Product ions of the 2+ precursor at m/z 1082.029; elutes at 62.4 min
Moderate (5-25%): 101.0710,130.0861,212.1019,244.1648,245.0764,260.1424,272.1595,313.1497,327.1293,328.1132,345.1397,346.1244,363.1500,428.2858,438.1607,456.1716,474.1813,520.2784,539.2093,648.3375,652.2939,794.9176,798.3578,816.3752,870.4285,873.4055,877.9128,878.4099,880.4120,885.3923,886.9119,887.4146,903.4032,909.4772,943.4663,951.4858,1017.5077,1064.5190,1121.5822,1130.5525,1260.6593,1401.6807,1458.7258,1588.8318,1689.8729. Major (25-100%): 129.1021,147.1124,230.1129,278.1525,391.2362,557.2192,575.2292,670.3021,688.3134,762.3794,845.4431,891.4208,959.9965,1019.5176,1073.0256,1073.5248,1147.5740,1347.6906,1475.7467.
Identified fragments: {"147.1124": "y1", "278.1525": "y2", "391.2362": "y3", "520.2784": "y4", "648.3375": "y5", "762.3794": "y6", "891.4208": "y7", "1019.5176": "y8", "1147.5740": "y9", "1260.6593": "y10", "1347.6906": "y11", "1475.7467": "y12", "1588.8318": "y13", "794.9176": "y13^2", "1689.8729": "y14", "845.4431": "y14^2", "909.4772": "y15^2", "959.9965": "y16^2", "1017.5077": "y17^2", "245.0764": "b2", "346.1244": "b3", "474.1813": "b4", "575.2292": "b5", "688.3134": "b6", "816.3752": "b7", "903.4032": "b8", "1401.6807": "b12", "886.9119": "b15^2", "943.4663": "b16^2", "129.1021": "y1-H2O", "130.0861": "y1-NH3", "260.1424": "y2-H2O", "873.4055": "y7-H2O", "1130.5525": "y9-NH3", "1458.7258": "y12-NH3", "951.4858": "y16-NH3^2", "328.1132": "b3-H2O", "456.1716": "b4-H2O", "557.2192": "b5-H2O", "670.3021": "b6-H2O", "798.3578": "b7-H2O", "885.3923": "b8-H2O", "877.9128": "b15-H2O^2", "878.4099": "b15-NH3^2", "1073.0256": "precursor-H2O^2", "1073.5248": "precursor-NH3^2", "212.1019": "int. TQ-H2O", "230.1129": "int. TQ", "327.1293": "int. DTQ-H2O", "345.1397": "int. DTQ", "101.0710": "immonium Q", "887.4146": "b15^2 isotope"}
Candidate: EDTQTLQSLQKENQELMK [99%]
Molecular formula: C89H151N25O35S
Bonds covered: 17 of 17
Species: Homo sapiens
Order not shown by the fragments: none

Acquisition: Sample from Homo sapiens. The sample: method: strong cation exchange fractionation; extract: strong cation exchange peptide fraction; fraction: SCX fraction 3. The peptides result from digestion with trypsin. The spectra were recorded with HCD fragmentation.